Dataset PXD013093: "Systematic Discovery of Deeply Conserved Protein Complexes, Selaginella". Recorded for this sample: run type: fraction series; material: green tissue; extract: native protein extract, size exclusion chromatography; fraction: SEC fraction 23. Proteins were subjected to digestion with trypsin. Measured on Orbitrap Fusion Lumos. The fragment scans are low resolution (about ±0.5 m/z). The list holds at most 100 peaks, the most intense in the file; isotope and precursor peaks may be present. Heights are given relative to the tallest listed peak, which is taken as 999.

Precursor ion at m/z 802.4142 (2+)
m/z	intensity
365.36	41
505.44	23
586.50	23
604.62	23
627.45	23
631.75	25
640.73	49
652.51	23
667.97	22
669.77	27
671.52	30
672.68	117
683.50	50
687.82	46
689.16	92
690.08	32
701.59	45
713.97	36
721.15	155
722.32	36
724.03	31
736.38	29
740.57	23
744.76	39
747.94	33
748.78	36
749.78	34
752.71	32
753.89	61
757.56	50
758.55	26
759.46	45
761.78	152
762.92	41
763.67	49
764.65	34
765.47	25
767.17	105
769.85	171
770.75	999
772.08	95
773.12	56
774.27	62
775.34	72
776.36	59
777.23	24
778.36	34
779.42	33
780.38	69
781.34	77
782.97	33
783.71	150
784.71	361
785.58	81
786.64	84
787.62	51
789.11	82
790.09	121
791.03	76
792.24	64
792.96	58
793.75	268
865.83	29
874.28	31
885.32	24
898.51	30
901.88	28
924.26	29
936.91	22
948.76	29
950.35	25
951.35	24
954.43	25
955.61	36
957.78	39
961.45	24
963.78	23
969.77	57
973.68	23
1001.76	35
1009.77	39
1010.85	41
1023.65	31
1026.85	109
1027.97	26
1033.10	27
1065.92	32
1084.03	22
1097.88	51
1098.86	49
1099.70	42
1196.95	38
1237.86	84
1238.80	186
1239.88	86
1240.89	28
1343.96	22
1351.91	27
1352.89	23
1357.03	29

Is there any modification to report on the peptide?
Yes, list oxidation on M3.

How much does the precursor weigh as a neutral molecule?
The neutral mass is 1602.814 Da, from (m/z − 1.00728) × 2.

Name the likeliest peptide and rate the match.
1. YPM[Oxidation]VAGHEVVGTVTK, 99%

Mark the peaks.
505.44	y5
672.68	y13^2
721.15	y14^2
793.75	precursor-H2O^2
1026.85	y10
1027.97	y10 13C